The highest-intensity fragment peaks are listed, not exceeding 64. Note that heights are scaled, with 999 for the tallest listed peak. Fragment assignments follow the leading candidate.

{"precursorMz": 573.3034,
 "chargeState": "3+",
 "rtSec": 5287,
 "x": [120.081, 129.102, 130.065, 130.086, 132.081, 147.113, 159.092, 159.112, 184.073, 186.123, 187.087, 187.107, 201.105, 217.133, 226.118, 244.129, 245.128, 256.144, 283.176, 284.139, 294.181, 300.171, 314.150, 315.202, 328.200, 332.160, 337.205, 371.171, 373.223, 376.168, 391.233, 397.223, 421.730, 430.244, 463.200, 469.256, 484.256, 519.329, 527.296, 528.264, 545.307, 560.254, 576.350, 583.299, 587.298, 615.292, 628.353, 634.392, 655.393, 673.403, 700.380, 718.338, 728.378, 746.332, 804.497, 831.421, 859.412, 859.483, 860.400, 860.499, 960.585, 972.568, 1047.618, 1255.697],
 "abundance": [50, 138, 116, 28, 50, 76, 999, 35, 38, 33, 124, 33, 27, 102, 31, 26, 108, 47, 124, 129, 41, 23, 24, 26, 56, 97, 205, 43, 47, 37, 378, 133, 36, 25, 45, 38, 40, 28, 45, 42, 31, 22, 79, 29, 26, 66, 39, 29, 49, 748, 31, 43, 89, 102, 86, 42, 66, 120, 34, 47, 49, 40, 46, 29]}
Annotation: 120.081: Imm-F, 129.102: y1-H2O, 130.086: y1-NH3, 147.113: y1, 159.092: Imm-W, 186.123: internal GK, 201.105: a2, 217.133: internal PF-CO, 245.128: internal PF, 256.144: internal PW-CO, 283.176: internal PGK, 284.139: internal PW, 294.181: y2, 300.171: internal WL, 314.150: internal PFS-H2O, 332.160: internal PFS, 337.205: y6++, 371.171: internal SPW, 373.223: y3-H2O, 376.168: b3, 391.233: y3, 397.223: internal PWL, 421.730: y7-NH3++, 430.244: y7++, 463.200: b4, 469.256: internal WPGK, 484.256: internal SPWL, 519.329: y4, 527.296: internal PGKPF, 560.254: b5, 576.350: y5, 583.299: internal PWLW, 615.292: internal PFSPW, 628.353: y10++, 673.403: y6, 718.338: a6, 728.378: internal PFSPWL, 746.332: b6, 831.421: a7, 859.412: b7, 859.483: y7, 972.568: y8, 1255.697: y10
Proposed sequence: MPFSPWLWPGKPFK
Certainty: 99%
Alternative assignments: none found
PTMs: none
Molecular formula: C88H120N18O16S
Calculated mass: 1716.8850 Da
Precursor mass error: +1.9 ppm
Cleavages seen: 11 of 13
From protein: Ribosomal protein l2 (A0A0F7SVE6)
Location: 143-156
Taxon: Phaffia rhodozyma
Neutral mass: 1716.888 Da
Order not fixed by the main ion series: M1-F3

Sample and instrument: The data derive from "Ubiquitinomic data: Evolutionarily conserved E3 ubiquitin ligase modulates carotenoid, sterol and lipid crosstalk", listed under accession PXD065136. Sample organism: Phaffia rhodozyma. Conditions of this sample: strain: CBS 6938; material: cells; time: 12 h culture; extract: K-ε-GG ubiquitin remnant peptide enrichment. Proteins were cut into peptides with trypsin. Recorded with HCD fragmentation (instrument: Q Exactive HF-X).